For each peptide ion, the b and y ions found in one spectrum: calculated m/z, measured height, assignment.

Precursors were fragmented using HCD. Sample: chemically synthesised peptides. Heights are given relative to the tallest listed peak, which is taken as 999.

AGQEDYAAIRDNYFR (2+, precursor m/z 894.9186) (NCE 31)
129.066 12 b2
175.119 207 y1
257.124 55 b3
322.187 22 y2
386.167 26 b4
485.251 26 y3
501.194 45 b5
527.775 22 y8^2
563.294 35 y9^2
599.294 357 y4
644.825 999 y10^2
664.257 25 b6
702.339 149 y11^2
714.321 66 y5
734.329 17 b13^2
735.294 25 b7
766.860 22 y12^2
806.332 18 b8
830.889 16 y13^2
859.400 19 y14^2
870.422 10 y6
919.416 13 b9
1075.517 24 b10
1125.580 11 y9
1190.544 214 b11
1304.587 20 b12
1467.650 17 b13
1614.718 36 b14

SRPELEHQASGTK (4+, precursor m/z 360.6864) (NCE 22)
147.113 215 y1
235.622 138 b4^2
244.140 873 b2
248.160 96 y2
305.182 373 y3
324.170 102 y9^3
364.688 382 y7^2
392.214 291 y4
399.535 999 y11^3
429.209 572 y8^2
451.569 205 y12^3
463.251 241 y5
470.236 901 b4
485.751 647 y9^2
489.244 361 b8^2
524.762 326 b9^2
550.273 157 y10^2
591.310 232 y6
598.799 189 y11^2

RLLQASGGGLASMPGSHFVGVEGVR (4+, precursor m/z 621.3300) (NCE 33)
175.119 55 y1
331.209 39 y3
383.277 37 b3
392.227 28 b8^2
414.219 24 y12^3
420.738 46 b9^2
460.251 21 y4
477.280 22 b10^2
500.272 44 y9^2
511.335 58 b4
543.788 28 y10^2
572.299 51 y11^2
582.372 55 b5
616.341 85 y6
620.825 999 y12^2
669.404 44 b6
715.410 81 y7
726.426 34 b7
729.862 85 y14^2
765.380 165 y15^2
783.447 70 b8
840.469 269 b9
862.478 89 y8
878.944 35 y18^2
907.454 32 y19^2
953.553 54 b10
1240.643 72 y12

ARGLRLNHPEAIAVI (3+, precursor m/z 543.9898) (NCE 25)
132.102 110 y1
228.146 1 b2
231.170 88 y2
302.207 8 y3
391.243 1 b7^2
459.773 23 b8^2
482.267 3 y9^2
508.299 2 b9^2
572.820 21 b10^2
608.339 142 b11^2
664.881 225 b12^2
700.399 999 b13^2
712.424 2 y7
749.934 377 b14^2

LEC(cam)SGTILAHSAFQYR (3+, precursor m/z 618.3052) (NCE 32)
175.119 121 y1
243.134 712 b2
338.182 78 y2
403.165 133 b3
454.722 336 y7^2
466.241 90 y3
490.241 148 y8^2
546.783 319 y9^2
603.325 207 y10^2
613.309 175 y4
648.266 26 b6
653.849 137 y11^2
682.359 457 y12^2
684.346 278 y5
725.875 710 y13^2
761.350 25 b7
771.378 830 y6
805.891 999 y14^2
870.412 251 y15^2
908.437 938 y7
979.474 876 y8
1092.558 607 y9
1205.643 121 y10
1306.690 22 y11
1363.712 60 y12
1450.744 22 y13

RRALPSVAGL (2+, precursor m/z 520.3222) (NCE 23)
132.102 212 y1
189.123 322 y2
260.160 282 y3
313.210 73 b2
341.211 113 b6^2
384.247 127 b3
390.746 489 b7^2
426.264 999 b8^2
446.261 157 y5
454.775 737 b9^2
497.331 324 b4
543.314 355 y6
656.398 136 y7
780.484 119 b7

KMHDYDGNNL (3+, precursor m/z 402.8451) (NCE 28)
132.102 999 y1
256.618 137 b4^2
395.663 425 b6^2
397.202 338 b3
424.174 298 b7^2
481.195 163 b8^2
512.229 403 b4
675.292 238 b5
790.319 172 b6
847.340 272 b7
961.383 235 b8